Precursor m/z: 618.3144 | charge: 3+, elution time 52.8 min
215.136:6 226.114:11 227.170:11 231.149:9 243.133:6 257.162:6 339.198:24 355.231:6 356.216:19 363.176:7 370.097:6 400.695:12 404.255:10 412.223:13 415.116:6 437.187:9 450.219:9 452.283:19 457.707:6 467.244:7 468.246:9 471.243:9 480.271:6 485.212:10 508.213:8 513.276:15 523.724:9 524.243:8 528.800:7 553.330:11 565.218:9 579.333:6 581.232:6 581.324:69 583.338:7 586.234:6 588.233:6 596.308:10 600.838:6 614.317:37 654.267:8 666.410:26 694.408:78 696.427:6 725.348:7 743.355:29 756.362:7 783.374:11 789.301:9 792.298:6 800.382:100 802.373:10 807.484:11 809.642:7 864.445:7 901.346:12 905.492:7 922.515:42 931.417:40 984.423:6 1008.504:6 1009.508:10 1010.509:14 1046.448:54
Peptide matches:
1) PQIIELLDMGETTHQK	99%
Monoisotopic mass: 1851.9400 Da
Precursor mass error: -10.1 ppm
Intensity explained: 71%
Bonds covered: 12 of 15
Stretches of unproven order: P1-Q2, H14-K16
Labelled peaks:
- y7, 800.382
- b6, 694.408
- b5, 581.324
- y9, 1046.448
- b8, 922.515
- y8, 931.417
- y5, 614.317
- y6, 743.355
- a6, 666.410
- b3, 339.198
- int IIE, 356.216
- b4, 452.283
- y4, 513.276
- y3, 412.223
- y7^2, 400.695
- a5, 553.330
- b7, 807.484
- b2, 226.114
- y5-18, 596.308
- y9^2, 523.724
- int ELLD, 471.243
- y6-18, 725.348
- y6-18^2, 363.176
- b8-17, 905.492
- int IE-28, 215.136
- int QII, 355.231
- y8-17^2, 457.707
- int IE, 243.133

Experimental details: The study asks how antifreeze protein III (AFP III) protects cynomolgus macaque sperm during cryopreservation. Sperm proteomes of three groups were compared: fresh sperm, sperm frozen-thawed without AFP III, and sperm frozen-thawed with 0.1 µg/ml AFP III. The sample: organism: Macaca fascicularis; material: sperm. The digest was prepared with trypsin. The instrument in this experiment was timsTOF Pro.